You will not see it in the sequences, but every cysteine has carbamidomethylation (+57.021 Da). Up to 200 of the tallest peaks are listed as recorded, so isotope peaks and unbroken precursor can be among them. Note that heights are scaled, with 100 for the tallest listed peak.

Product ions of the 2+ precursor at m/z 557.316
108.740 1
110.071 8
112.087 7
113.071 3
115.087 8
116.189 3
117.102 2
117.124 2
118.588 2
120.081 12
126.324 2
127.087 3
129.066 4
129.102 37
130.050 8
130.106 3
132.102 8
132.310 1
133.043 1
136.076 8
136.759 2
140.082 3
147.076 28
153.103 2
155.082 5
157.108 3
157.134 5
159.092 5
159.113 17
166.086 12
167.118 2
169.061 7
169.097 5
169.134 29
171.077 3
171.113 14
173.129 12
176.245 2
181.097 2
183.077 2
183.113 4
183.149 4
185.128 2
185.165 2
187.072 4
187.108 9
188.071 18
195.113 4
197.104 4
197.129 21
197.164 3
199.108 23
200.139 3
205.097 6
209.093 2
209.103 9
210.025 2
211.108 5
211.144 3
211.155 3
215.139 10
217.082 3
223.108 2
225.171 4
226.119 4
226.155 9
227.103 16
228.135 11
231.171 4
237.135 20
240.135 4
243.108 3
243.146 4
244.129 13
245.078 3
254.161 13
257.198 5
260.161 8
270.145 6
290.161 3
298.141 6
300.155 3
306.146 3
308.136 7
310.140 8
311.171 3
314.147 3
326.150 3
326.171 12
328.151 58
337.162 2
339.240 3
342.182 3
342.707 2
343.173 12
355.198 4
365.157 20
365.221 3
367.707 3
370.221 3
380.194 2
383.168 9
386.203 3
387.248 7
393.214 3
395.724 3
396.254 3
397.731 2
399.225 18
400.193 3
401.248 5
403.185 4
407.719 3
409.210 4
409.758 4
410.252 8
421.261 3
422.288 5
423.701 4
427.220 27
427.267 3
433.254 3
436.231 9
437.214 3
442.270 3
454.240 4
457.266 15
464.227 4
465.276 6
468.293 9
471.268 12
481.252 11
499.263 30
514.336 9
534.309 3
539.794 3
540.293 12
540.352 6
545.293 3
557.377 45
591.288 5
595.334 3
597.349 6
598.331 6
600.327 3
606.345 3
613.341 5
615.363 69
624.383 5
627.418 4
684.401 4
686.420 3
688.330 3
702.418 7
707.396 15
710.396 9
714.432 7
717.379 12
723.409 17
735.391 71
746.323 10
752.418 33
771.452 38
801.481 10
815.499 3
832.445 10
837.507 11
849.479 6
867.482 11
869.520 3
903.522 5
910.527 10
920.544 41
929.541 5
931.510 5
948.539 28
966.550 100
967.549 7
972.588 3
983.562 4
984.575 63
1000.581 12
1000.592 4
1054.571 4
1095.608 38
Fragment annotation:
mz,ion
112.09,imm. R-NH3
120.08,imm. F
166.09,y1
169.06,b2-H2O
187.07,b2
326.15,b3-NH3
343.17,b3
367.71,b7-H2O^2+
370.22,internal GRGV
383.17,b4-NH3
400.19,b4
410.25,internal RGVP
471.27,a5
481.25,b5-H2O
499.26,b5
598.33,y5-NH3
615.36,y5
714.43,y6
735.39,b7-NH3
752.42,b7
771.45,y7
832.45,b8-NH3
849.48,b8
910.53,y8-NH3
920.54,a9
931.51,b9-NH3
948.54,b9
984.58,y9
Proposed peptides:
  EGRGVPRPVF | 0.90
Formula: C50H80N16O13 | Monoisotopic mass: 1112.6091 Da | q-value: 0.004 | From protein: RNA helicase (ddx-17, Q9XUW5) | Position in protein: 121-130 | Observed mass: 1112.617 Da | Order taken from the database: P6-R7

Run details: Taxon: Caenorhabditis elegans. Sample details: strain: syp-4::ha(ie29); gfp::cosa-1(meIs8); genotype: HA-tagged SYP-4, GFP-tagged COSA-1; material: meiotic nuclei from germline; time: young adult (48 hours after L1); medium: peptone-enriched nematode growth medium with E. coli OP50; treatment: bait: anti-HA antibody (SYP-4::HA); extract: anti-HA immunoprecipitation, in-gel digestion. Protease for the digest: chymotrypsin.